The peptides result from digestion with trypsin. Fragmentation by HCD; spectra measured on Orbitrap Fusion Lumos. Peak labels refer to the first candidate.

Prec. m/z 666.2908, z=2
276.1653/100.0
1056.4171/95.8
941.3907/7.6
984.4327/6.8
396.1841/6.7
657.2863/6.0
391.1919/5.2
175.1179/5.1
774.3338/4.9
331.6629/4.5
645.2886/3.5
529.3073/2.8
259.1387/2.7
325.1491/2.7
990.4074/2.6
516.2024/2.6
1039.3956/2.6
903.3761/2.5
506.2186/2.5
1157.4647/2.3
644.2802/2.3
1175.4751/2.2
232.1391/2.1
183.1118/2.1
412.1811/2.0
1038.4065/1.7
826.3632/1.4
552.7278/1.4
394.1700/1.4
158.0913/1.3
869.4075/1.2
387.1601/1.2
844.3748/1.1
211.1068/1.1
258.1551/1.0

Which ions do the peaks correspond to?
y1-17 = 158.0913; y1 = 175.1179; a2 = 183.1118; b2 = 211.1068; y2-18 = 258.1551; y2-17 = 259.1387; y2 = 276.1653; b3 = 325.1491; y5^2 = 331.6629; int RDD = 387.1601; y3 = 391.1919; b4-18 = 394.1700; y6^2 = 396.1841; b4 = 412.1811; y4 = 506.2186; int ERDD = 516.2024; y9-17^2 = 552.7278; y5-17 = 645.2886; p-18^2 = 657.2863; y6-17 = 774.3338; b7 = 826.3632; y7-17 = 903.3761; b8 = 941.3907; y8-17 = 990.4074; b9-18 = 1038.4065; b9-17 = 1039.3956; b9 = 1056.4171; b10 = 1157.4647

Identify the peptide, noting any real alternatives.
[Gln->pyro-Glu]-QVNSEERDDTR
Confidence: 0.99
Alternative assignments: -

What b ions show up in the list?
b2, b3, b4, b7, b8, b9 and b10.

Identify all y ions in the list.
y1, y2, y3, y4, y5 and y6.

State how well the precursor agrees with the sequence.
Referenced to the computed m/z of 666.2947, the error is -5.9 ppm.